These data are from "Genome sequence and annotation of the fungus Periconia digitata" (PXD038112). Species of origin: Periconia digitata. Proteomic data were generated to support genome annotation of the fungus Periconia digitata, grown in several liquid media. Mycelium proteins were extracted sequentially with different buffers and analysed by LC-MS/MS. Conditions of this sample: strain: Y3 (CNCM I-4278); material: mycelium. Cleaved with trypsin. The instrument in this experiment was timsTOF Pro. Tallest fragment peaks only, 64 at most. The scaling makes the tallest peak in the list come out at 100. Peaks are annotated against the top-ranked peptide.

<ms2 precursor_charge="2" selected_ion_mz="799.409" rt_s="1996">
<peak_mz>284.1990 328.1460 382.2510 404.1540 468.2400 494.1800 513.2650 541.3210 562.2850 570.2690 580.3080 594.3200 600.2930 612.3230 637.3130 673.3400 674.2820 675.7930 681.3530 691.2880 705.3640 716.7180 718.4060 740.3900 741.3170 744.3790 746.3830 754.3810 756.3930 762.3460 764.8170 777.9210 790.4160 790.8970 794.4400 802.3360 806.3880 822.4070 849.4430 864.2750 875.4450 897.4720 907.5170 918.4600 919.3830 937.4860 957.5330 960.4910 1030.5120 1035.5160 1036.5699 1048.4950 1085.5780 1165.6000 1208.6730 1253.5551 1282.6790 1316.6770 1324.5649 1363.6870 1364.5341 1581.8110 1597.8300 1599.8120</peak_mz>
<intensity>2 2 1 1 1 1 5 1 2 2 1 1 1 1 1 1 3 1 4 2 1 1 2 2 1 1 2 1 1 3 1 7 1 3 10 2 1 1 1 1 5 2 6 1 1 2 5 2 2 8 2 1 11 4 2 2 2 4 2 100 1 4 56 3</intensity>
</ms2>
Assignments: y5 at 580.3080, y6 +T at 681.3530, y7 +I at 794.4400, y8 +L at 907.5170, y9 +E at 1036.5699, y10 +E at 1165.6000, y12 +PT at 1363.6870, b6 at 691.2880, y12-H2O++ at 673.3400, parent-H2O++ at 790.4160, parent-NH3++ at 790.8970, internal PTE at 328.1460, internal PTEEL at 570.2690
Rank 1: SFPTEELITQYAAK
Estimated confidence: near certain
Lower-ranked matches: none found
Calculated monoisotopic mass: 1596.8035 Da
Explained intensity: 45%
Bonds covered: 7 of 13
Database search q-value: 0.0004
Protein's organism: Periconia digitata
Neutral mass: 1596.803 Da